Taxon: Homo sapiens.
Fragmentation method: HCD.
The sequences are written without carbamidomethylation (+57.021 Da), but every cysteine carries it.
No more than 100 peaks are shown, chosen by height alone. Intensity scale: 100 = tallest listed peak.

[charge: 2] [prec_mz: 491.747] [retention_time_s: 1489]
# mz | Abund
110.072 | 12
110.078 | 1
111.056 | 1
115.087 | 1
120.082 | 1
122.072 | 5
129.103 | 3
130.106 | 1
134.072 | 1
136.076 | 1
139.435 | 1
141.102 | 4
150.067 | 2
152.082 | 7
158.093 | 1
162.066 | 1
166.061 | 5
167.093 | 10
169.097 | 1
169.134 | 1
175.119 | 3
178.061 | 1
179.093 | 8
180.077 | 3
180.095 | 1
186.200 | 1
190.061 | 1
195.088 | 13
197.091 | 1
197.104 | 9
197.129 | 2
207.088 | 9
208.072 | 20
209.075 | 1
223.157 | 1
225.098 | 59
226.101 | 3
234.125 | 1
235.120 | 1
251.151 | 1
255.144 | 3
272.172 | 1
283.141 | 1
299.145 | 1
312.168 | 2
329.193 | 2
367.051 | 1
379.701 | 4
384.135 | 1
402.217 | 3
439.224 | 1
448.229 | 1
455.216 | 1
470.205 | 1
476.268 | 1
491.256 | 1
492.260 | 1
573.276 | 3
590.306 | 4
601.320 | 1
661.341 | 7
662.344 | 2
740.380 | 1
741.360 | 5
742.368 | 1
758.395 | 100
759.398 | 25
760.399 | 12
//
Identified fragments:
y1+ +R	175.119
y2+ +P	272.172
y3+ +G	329.193
y5+ +NF	590.306
y6+ +A	661.341
y7+ +P	758.395
y7++	379.701
y8++ +H	448.229
b2+ +SH	225.098
y1-NH3+	158.093
y2-NH3+	255.144
y3-NH3+	312.168
y5-NH3+	573.276
b2-H2O+	207.088
a2+	197.104
internal PA-CO	141.102
internal PA	169.097
internal HP	235.120
internal PAN	283.141
Imm-H	110.072
Imm-F	120.082
b2+ isotope	226.101
y6+ isotope	662.344
y7+ isotope	759.398
y7+ 2nd isotope	760.399
Assignment: SHPANFGPR (confidence 0.99)
Elemental formula: C43H63N15O12 | Theoretical neutral mass: 981.4781 Da | Residues the ladder does not order: N5-F6